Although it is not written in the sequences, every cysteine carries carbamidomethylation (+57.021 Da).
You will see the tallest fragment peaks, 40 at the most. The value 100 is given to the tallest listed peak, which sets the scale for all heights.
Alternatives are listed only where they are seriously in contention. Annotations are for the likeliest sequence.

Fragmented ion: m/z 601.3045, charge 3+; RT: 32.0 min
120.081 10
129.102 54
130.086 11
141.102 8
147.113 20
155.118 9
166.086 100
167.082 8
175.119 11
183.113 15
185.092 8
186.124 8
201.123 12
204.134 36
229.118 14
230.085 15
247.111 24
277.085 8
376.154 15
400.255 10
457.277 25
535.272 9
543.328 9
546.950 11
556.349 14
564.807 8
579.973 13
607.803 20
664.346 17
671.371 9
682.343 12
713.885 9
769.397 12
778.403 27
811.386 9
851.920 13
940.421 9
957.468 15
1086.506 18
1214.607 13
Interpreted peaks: y1+ +K at 147.113, y2+ +G at 204.134, y4+ +PV at 400.255, y5+ +G at 457.277, y6+ +V at 556.349, y7+ +D at 671.371, y10+ +GND at 957.468, y11+ +E at 1086.506, y12+ +K at 1214.607, y12++ at 607.803, y13++ +I at 664.346, y14++ +V at 713.885, y15++ +E at 778.403, y16++ +M(ox) at 851.920, b2+ +VM(ox) at 247.111, b3+ +E at 376.154, y1-H2O+ at 129.102, y1-NH3+ at 130.086, y2-H2O+ at 186.124, y15-H2O++ at 769.397, b2-CH4SO+ at 183.113, precursor-CH4SO+++ at 579.973, internal-EV-CO at 201.123, internal-EV at 229.118, internal-M(ox)E at 277.085
ID: VM(ox)EVIKEGNDDVGPVGK [0.99]
Calculated monoisotopic mass: 1800.8928 Da
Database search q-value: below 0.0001
Observed mass: 1800.892 Da
Residues the ladder does not order: G8-D10, P14-V15

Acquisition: Species of origin: Dicentrarchus labrax. Experimental condition: material: blood serum. The sample was digested using trypsin. Measurements were performed with Orbitrap Exploris 480 as the instrument.